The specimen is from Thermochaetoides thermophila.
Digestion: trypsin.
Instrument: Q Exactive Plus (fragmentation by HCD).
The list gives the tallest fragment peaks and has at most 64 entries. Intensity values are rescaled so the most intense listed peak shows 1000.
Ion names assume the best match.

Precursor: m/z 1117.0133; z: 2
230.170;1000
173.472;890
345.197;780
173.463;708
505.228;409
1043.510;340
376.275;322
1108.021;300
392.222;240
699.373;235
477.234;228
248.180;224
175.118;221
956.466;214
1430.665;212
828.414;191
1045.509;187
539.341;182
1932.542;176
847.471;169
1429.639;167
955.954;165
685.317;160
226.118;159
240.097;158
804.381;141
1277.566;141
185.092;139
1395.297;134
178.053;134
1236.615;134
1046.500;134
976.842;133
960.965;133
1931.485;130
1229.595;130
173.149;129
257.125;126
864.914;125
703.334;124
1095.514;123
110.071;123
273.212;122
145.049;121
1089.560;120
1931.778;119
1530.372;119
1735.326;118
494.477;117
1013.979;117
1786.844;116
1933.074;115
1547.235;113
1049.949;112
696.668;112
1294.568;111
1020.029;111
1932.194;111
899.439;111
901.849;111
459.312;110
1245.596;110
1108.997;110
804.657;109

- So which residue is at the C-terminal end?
  K, lysine.

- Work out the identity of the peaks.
  m/z 230.170: cleaved tag
m/z 345.197: b1+
m/z 376.275: y1+
m/z 477.234: a2+
m/z 505.228: b2+
m/z 539.341: y2+
m/z 685.317: b4-H2O+
m/z 699.373: y3+
m/z 703.334: b4+
m/z 804.381: b5+
m/z 828.414: y4+
m/z 864.914: y15++
m/z 899.439: y5+
m/z 956.466: y6+
m/z 1043.510: y7+
m/z 1108.021: prec-H2O++
m/z 1277.566: b11+
m/z 1429.639: y12+

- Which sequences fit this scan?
  (tmt)-DC(cam)PTTGGSGQSGAEC(cam)YK(tmt)
Confidence: secure

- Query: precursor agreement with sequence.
  Referenced to the computed m/z of 1117.0169, the error is -3.2 ppm.

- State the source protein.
  DNA-binding protein hexbp-like protein (CTHT_0063610, G0SEG0, Chaetomium thermophilum), residues 60 to 76.

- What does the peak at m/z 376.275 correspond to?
  m/z 376.275 corresponds to y1+, i.e. the last residue (K), charge 1+.

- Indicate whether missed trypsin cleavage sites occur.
  None present.